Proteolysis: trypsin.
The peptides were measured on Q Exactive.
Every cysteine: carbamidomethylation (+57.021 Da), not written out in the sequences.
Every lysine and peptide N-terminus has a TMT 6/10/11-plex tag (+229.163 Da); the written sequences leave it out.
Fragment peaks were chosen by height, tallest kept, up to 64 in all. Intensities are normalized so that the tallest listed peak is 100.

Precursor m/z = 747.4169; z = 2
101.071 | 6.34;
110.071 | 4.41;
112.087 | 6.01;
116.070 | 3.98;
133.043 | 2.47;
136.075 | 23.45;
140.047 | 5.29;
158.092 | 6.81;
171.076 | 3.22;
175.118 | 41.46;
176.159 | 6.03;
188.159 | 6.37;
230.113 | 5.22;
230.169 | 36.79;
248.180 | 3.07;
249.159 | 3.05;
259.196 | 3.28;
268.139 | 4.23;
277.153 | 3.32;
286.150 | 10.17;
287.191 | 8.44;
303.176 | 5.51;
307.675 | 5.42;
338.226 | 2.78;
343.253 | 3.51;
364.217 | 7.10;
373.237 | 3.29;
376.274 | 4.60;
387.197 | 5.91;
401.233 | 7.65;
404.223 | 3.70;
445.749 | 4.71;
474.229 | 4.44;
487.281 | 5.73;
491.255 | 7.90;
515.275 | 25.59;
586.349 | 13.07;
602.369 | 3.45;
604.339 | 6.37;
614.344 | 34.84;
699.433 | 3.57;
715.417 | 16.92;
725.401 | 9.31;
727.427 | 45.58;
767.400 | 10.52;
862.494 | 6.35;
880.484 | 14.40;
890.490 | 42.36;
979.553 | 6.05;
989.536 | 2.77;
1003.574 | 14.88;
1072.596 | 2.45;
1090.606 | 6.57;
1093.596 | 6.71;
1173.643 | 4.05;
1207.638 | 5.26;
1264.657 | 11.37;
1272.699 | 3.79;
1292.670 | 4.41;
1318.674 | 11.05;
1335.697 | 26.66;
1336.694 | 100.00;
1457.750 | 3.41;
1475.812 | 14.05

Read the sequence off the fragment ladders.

The uncharged mass of the precursor at m/z 747.4169 (2+) is 1492.819 Da.

y series, reading in from the C-terminus, initial value water plus a proton (19.018):
y1 175.118: +156.100 = R
y2 303.176: +128.058 = Q
y3 404.223: +101.047 = T
y4 491.255: +87.032 = S
y5 604.339: +113.084 = L/I
y6 767.400: +163.061 = Y
y7 880.484: +113.084 = L/I
y8 979.553: +99.069 = V
y9 1093.596: +114.043 = N
y10 1207.638: +114.042 = N
End of the y ladder to MH+: 286.19 = G with the terminal +229.16

b fragments, read from the N-terminus, starting with one proton (1.007):
b1 287.191: +286.184 = G with the terminal +229.16
b2 401.233: +114.042 = N
b3 515.275: +114.042 = N
b4 614.344: +99.069 = V
b5 727.427: +113.083 = L/I
b6 890.490: +163.063 = Y
b7 1003.574: +113.084 = L/I
b8 1090.606: +87.032 = S
How far from the last b ion to MH+ minus water? 385.21 = an unassigned stretch

Spectrum assigned to GNNVLYISTQR (calc. 1492.820 Da). The ladders do not distinguish L from I.

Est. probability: 0.99
Marked peaks: b5 727.427, b6 890.490, y1 175.118, intact tag 230.169, b4 614.344, b3 515.275, immonium Y 136.075, b7 1003.574, y7 880.484, a4 586.349, y6 767.400, y2-NH3 286.150, b1 287.191, y4 491.255, b2 401.233, y1-NH3 158.092, y9 1093.596, b8 1090.606, y5 604.339, a6 862.494, immonium Q 101.071, y8 979.553, immonium R-NH3 112.087, y3-NH3 387.197, a3 487.281, y2 303.176, y10 1207.638, internal TQ 230.113, y4-NH3 474.229, b9-H2O 1173.643, y3 404.223, a5 699.433, internal LY 277.153, a2 373.237, a1 259.196, internal LY-CO 249.159, b8-H2O 1072.596